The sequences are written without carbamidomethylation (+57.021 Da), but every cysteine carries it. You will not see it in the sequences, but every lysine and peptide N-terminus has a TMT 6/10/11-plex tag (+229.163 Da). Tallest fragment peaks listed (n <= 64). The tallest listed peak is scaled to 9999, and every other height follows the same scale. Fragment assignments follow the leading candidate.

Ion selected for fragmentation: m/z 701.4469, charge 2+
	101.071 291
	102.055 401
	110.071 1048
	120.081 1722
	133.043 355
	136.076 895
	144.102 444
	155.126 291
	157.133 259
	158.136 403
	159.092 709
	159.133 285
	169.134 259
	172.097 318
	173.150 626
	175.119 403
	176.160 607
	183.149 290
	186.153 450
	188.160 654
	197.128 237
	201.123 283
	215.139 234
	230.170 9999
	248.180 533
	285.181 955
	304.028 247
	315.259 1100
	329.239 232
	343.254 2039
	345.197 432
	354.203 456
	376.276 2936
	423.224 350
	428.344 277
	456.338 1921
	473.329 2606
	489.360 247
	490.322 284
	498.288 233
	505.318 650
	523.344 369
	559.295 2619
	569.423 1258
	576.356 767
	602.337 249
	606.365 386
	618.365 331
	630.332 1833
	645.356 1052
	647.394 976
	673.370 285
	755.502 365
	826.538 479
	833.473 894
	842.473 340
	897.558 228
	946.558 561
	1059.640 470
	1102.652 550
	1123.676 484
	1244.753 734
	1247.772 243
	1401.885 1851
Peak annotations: 376.28 -> y1 | 505.32 -> y2 | 576.36 -> y3 | 647.39 -> y4 | 833.47 -> y5 | 946.56 -> y6 | 1059.64 -> y7 | 343.25 -> b1 | 456.34 -> b2 | 569.42 -> b3 | 755.50 -> b4 | 826.54 -> b5 | 315.26 -> a1 | 428.34 -> a2 | 1401.89 -> precursor | 102.06 -> Imm-E | 159.09 -> Imm-W | 230.17 -> tag ion
Peptide call: LLLWAAEK 99%
Mods: only the fixed ones | Elemental formula: C62[13C]8H114N12[15N]2O15 | Theoretical neutral mass: 1400.8797 Da | Precursor error: -0.3 ppm | Share of listed intensity explained: 51% | Bond coverage: 7 of 7 | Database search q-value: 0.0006 | Protein match: Ankyrin repeat domain-containing protein 49 (ANKRD49, Q8WVL7) | Neutral mass: 1400.879 Da

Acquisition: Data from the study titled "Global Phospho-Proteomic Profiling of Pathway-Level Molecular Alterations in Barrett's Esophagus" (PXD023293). The sample was sourced from Homo sapiens. Conditions of this sample: material: esophageal biopsy; multiplexed: Barrett's esophagus, paired adjacent normal and non-Barrett's control biopsies. The proteins were cleaved with trypsin. For these measurements the instrument was Q Exactive HF-X. These are deconvoluted peaks, so an ion of higher charge, the precursor included, can appear at its 1+ m/z.